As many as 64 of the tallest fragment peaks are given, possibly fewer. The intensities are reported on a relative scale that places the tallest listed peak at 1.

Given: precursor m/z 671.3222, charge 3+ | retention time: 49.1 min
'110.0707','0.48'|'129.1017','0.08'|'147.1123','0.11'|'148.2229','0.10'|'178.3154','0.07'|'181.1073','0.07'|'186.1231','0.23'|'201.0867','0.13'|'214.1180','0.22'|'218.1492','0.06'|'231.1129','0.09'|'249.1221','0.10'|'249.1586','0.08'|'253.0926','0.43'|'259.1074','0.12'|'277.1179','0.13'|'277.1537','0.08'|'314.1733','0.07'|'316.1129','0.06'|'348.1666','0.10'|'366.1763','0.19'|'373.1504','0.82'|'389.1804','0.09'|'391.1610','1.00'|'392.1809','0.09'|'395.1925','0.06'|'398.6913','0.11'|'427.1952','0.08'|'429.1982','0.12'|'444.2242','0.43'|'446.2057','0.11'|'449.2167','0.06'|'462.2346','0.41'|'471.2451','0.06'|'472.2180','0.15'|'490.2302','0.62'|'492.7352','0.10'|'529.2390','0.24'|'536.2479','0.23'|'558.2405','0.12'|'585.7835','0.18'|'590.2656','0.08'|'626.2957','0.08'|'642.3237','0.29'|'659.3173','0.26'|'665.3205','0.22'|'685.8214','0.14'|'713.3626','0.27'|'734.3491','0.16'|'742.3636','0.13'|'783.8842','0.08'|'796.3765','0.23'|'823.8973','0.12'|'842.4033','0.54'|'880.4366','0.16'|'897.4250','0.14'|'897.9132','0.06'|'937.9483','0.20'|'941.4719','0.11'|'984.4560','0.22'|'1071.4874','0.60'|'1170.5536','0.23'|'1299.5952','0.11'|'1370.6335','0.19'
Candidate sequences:
1. HDIYIAEVSSTHNVC(nem)AK, high, 99%
Mods: N-ethylmaleimide on C15 | Molecular formula: C87H134N24O29S | Precursor mass error: -1.1 ppm | Matched intensity: 65% | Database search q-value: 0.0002 | Observed mass: 2010.945 Da | Stretches of unproven order: none
Fragment annotation: [(110.0707, "immonium H"), (129.1017, "y1-H2O"), (147.1123, "y1"), (186.1231, "internal-NV-CO"), (201.0867, "internal-AE"), (214.1180, "internal-NV"), (218.1492, "y2"), (249.1586, "internal-IY-CO"), (253.0926, "b2"), (277.1537, "internal-IY"), (314.1733, "internal-IAE"), (348.1666, "b3-H2O"), (366.1763, "b3"), (392.1809, "internal-DIY"), (398.6913, "y6++"), (446.2057, "y3"), (449.2167, "y7++"), (462.2346, "b8-H2O++"), (471.2451, "b8++"), (492.7352, "y8++"), (529.2390, "b4"), (536.2479, "y9++"), (585.7835, "y10++"), (642.3237, "b5"), (659.3173, "y5"), (665.3205, "precursor-H2O+++"), (685.8214, "y12++"), (713.3626, "b6"), (734.3491, "b13++"), (742.3636, "y13++"), (783.8842, "b14++"), (796.3765, "y6"), (823.8973, "y14++"), (842.4033, "b7"), (880.4366, "y15++"), (897.4250, "y7"), (897.9132, "b15++"), (937.9483, "y16++"), (941.4719, "b8"), (984.4560, "y8"), (1071.4874, "y9"), (1170.5536, "y10"), (1299.5952, "y11"), (1370.6335, "y12")]

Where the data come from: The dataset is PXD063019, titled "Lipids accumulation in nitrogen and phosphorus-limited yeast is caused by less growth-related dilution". Species listed for the study: Yarrowia lipolytica and Rhodotorula toruloides. Conditions of this sample: strain: IFO0880; material: cells; method: label-free data-dependent acquisition, Orbitrap Fusion Lumos. The peptides result from digestion with trypsin. MS2 fragmentation method: HCD.